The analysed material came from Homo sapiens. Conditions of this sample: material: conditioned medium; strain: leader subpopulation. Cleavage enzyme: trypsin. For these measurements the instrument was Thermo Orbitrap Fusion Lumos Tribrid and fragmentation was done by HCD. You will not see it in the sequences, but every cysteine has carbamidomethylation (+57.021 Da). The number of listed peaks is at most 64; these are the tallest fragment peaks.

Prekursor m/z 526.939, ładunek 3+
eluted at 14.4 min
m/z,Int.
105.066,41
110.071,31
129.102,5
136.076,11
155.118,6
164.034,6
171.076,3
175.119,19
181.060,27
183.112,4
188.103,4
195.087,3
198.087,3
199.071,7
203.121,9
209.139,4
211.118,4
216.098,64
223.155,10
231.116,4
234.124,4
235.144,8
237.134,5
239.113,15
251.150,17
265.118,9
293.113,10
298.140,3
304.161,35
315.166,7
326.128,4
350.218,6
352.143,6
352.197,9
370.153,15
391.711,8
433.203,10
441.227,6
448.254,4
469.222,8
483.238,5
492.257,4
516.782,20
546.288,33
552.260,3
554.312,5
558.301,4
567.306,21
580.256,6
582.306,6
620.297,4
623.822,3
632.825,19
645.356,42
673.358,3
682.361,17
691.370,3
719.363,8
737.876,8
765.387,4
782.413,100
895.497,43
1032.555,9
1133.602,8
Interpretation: SQVMTHLHVIEER
Chance of being right: 99%
Calculated mass: 1577.7984 Da | Backbone bonds with an ion: 11 of 12 | Protein match: Amyloid beta precursor like protein 2 (APLP2, Q06481) | Location: 527-539 | Precursor neutral mass: 1577.795 Da | Order taken from the database: S1-Q2
Ions assigned:
* 110.071 = H immonium
* 175.119 = y1
* 188.103 = a2
* 198.087 = b2-H2O
* 199.071 = b2-NH3
* 203.121 = int VM-CO
* 209.139 = int HV-CO
* 211.118 = int TH-CO
* 216.098 = b2
* 223.155 = int HL-CO
* 231.116 = int VM
* 237.134 = int HV
* 239.113 = int TH
* 251.150 = int HL
* 298.140 = b3-NH3
* 304.161 = y2
* 315.166 = b3
* 350.218 = int LHV
* 352.143 = int MTH-H2O
* 352.197 = int THL
* 370.153 = int MTH
* 391.711 = y6++
* 433.203 = y3
* 448.254 = y7++
* 469.222 = int VMTH
* 483.238 = int MTHL
* 516.782 = y8++
* 546.288 = y4
* 558.301 = y9-H2O++
* 567.306 = y9++
* 623.822 = y10-H2O++
* 632.825 = y10++
* 645.356 = y5
* 673.358 = y11-H2O++
* 682.361 = y11++
* 737.876 = y12-NH3++
* 765.387 = y6-NH3
* 782.413 = y6
* 895.497 = y7
* 1032.555 = y8
* 1133.602 = y9